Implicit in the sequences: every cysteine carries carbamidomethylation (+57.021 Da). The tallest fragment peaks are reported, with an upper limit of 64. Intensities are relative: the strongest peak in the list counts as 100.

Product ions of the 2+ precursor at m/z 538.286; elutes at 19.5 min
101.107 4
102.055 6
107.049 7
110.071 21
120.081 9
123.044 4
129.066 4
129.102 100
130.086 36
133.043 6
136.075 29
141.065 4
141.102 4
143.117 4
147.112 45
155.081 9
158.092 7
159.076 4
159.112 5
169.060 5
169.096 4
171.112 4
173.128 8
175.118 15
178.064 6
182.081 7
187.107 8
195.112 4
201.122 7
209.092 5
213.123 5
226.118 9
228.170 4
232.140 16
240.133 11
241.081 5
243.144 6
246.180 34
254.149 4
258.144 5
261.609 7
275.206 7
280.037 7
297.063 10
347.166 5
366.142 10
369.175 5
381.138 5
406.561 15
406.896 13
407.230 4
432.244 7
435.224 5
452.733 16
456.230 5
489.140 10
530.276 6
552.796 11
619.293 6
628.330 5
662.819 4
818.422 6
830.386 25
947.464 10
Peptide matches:
1. KEEGTVADVK | 99%
Modifications: none | Explained intensity: 44% | Backbone bonds with an ion: 5 of 9 | Source protein: Bm8921 (Bm8921, A0A0J9XNK3) | Location: 33-42
Assignments:
- y1, 147.112
- y2, 246.180
- y4, 432.244
- y8, 818.422
- y9, 947.464
- b2, 258.144
- b8, 830.386
- y1-H2O, 129.102
- y1-NH3, 130.086
- y2-H2O, 228.170
- b2-H2O, 240.133
- b3-H2O, 369.175
- b9-H2O++, 456.230
- a1, 101.107
- immonium E, 102.055

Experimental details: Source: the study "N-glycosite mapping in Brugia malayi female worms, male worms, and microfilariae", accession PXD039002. The specimen is from Brugia malayi. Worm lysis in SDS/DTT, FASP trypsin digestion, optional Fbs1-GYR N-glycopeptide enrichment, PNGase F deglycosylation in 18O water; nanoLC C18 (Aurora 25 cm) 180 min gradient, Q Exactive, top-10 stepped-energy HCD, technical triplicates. Experimental condition: material: microfilariae; time: microfilariae; treatment: PNGase F deglycosylation in 18O water; extract: total tryptic peptides (no enrichment). The peptides result from digestion with trypsin. Spectra were recorded on Q Exactive using HCD fragmentation.